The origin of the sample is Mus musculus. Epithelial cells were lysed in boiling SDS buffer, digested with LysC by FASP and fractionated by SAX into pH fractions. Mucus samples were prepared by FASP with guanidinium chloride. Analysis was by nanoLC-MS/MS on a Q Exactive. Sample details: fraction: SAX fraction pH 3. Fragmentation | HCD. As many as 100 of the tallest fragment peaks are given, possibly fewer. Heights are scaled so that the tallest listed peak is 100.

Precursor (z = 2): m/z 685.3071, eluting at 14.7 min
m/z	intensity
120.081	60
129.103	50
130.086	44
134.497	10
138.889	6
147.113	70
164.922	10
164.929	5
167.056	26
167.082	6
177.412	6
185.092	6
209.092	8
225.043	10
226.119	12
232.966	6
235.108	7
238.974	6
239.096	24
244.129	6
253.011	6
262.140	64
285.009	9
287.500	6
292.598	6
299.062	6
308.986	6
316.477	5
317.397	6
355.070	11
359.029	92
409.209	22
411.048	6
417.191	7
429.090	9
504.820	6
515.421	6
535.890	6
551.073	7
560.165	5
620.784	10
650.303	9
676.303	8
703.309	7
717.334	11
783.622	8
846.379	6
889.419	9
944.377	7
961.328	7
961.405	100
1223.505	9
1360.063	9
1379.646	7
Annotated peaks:
* 147.113 = y1
* 262.140 = y2
* 409.209 = y3
* 620.784 = y10(2+)
* 417.191 = b3
* 717.334 = b6
* 846.379 = b7
* 961.405 = b8
* 1223.505 = b10
* 129.103 = y1-18
* 130.086 = y1-17
* 244.129 = y2-18
* 944.377 = b8-17
* 676.303 = precursor-18(2+)
* 120.081 = imm F
Proposed sequence: EMRATQEDFDK (prob. 99%)
Calculated monoisotopic mass: 1368.5980 Da; Mass error: +1.2 ppm; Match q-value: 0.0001; Residues whose order the peaks leave open: M2-R3, A4-Q6